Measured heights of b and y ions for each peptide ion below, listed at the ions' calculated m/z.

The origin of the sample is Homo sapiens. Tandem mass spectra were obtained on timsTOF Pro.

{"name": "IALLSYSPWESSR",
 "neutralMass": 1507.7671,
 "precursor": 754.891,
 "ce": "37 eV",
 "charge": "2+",
 "ms2": {"298.213": [95, "b3"],"478.226": [64, "y4"],"498.329": [89, "b5"],"661.392": [44, "b6"],"761.358": [45, "y6"],"848.390": [100, "y7"],"1011.453": [71, "y8"],"1098.485": [66, "y9"],"1211.569": [43, "y10"],"1324.653": [9, "y11"]}}

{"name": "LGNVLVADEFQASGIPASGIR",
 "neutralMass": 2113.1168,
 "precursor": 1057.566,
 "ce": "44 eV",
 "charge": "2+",
 "ms2": {"384.224": [78, "b4"],"432.257": [65, "y4"],"497.308": [78, "b5"],"596.377": [52, "b6"],"600.346": [80, "y6"],"667.414": [48, "b7"],"713.430": [14, "y7"],"770.452": [91, "y8"],"782.441": [67, "b8"],"857.484": [85, "y9"],"928.521": [22, "y10"],"1056.580": [57, "y11"],"1058.552": [64, "b10"],"1186.610": [100, "b11"],"1203.648": [45, "y12"],"1257.647": [81, "b12"],"1447.718": [63, "y14"],"1518.755": [24, "y15"]}}

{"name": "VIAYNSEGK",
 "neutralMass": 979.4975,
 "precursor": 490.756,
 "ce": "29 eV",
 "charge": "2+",
 "ms2": {"420.209": [47, "y4"],"534.252": [22, "y5"],"697.315": [29, "y6"],"768.352": [100, "y7"],"777.378": [7, "b7"],"881.436": [12, "y8"]}}